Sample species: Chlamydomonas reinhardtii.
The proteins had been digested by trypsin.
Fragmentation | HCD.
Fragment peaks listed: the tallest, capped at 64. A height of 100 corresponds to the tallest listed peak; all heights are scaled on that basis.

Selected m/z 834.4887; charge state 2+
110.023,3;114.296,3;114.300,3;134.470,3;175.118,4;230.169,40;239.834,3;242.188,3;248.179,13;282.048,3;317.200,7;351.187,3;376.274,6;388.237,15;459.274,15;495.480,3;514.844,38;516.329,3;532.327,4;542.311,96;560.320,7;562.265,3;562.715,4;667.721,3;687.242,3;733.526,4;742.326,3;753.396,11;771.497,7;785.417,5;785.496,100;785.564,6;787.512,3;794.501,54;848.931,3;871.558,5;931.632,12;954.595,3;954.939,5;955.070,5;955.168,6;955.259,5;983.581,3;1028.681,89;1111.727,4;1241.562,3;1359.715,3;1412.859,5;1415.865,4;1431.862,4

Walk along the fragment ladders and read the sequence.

In neutral form, the 2+ precursor at m/z 834.4887 has a mass of 1666.963 Da.

y ions read from the C-terminal end; the starting point is water plus a proton (19.018):
y1 376.274: +357.256 = K(+229.16)
y2 733.526: +357.252 = K(+229.16)
y4 931.632: +198.106 = maybe P + T; order not shown
y5 1028.681: +97.049 = P
Subtract the last y ion from the whole peptide (MH+): 639.29 = residues left unassigned

We read the b series from the N-terminus, starting from a proton (1.007):
b1 317.200: +316.193 = S with the terminal +229.16
b2 388.237: +71.037 = A
b3 459.274: +71.037 = A

From b 459.274, y 1028.681 and the neutral mass: 181.02 = T(+79.97)

Combined: [TMT6plex]-SAAT[Phospho]P<198.106>K[TMT6plex]K[TMT6plex]. These steps give only the mass of each gap.

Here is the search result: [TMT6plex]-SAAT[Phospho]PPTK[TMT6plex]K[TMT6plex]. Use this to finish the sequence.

198.106 Da is PT, whose residues add up to 198.100.
The whole peptide comes to 1666.963 Da, against 1666.963 measured.

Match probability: 0.99
Peaks accounted for:
- 230.169: tag ion
- 317.200: b1
- 376.274: y1
- 388.237: b2
- 459.274: b3
- 514.844: y5(2+)
- 542.311: b4-H3PO4
- 733.526: y2
- 785.496: precursor-H3PO4(2+)
- 931.632: y4
- 1028.681: y5
- 1111.727: y6-H3PO4